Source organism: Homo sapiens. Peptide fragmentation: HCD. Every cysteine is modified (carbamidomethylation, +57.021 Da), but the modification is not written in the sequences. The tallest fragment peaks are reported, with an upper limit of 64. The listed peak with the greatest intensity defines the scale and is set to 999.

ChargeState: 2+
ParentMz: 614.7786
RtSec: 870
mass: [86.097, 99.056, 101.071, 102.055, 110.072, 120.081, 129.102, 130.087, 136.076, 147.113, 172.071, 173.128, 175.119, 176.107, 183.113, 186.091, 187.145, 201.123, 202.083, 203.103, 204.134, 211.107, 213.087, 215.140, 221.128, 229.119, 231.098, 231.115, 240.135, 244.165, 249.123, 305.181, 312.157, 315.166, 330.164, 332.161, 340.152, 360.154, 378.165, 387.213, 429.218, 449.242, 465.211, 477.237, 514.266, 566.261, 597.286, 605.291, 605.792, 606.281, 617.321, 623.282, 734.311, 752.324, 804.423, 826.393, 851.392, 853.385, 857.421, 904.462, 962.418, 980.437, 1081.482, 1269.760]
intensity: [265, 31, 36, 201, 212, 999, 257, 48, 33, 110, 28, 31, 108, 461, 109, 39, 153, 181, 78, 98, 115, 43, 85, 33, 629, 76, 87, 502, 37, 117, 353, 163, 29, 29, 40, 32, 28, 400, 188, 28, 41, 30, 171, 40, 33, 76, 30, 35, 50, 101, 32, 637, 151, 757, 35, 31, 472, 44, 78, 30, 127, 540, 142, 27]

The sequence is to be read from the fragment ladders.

Precursor (2+) at m/z 614.7786: neutral mass 1227.543 Da.

y series read C-terminus first; origin at water plus a proton (19.018):
y1 147.113: +128.095 = K
y2 204.134: +57.021 = G
y3 305.181: +101.047 = T
y4 465.211: +160.030 = C(+57.02)
y5 566.261: +101.050 = T
y6 623.282: +57.021 = G
y7 752.324: +129.042 = E
y8 851.392: +99.068 = V
y9 980.437: +129.045 = E
y10 1081.482: +101.045 = T
MH+ minus the last y ion: 147.07 = F

b ladder (N-terminus first), start = proton (1.007):
b2 249.123: +248.116 = a gap that fits F + T (order open)
b3 378.165: +129.042 = E
b4 477.237: +99.072 = V
b5 606.281: +129.044 = E

The matching sequence is FTEVEGTCTGK, which has a calculated mass of 1227.544 Da.

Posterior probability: 99%
Peak annotations: 102.055 imm E, 120.081 imm F, 129.102 y1-H2O, 130.087 y1-NH3, 147.113 y1, 201.123 EV-CO internal, 203.103 TE-CO internal, 204.134 y2, 211.107 EV-H2O internal, 213.087 TE-H2O internal, 221.128 a2, 229.119 EV internal, 231.098 TE internal, 231.115 b2-H2O, 249.123 b2, 305.181 y3, 312.157 TEV-H2O internal, 330.164 TEV internal, 360.154 b3-H2O, 378.165 b3, 449.242 a4, 465.211 y4, 477.237 b4, 566.261 y5, 606.281 b5, 623.282 y6, 734.311 y7-H2O, 752.324 y7, 851.392 y8, 962.418 y9-H2O, 980.437 y9, 1081.482 y10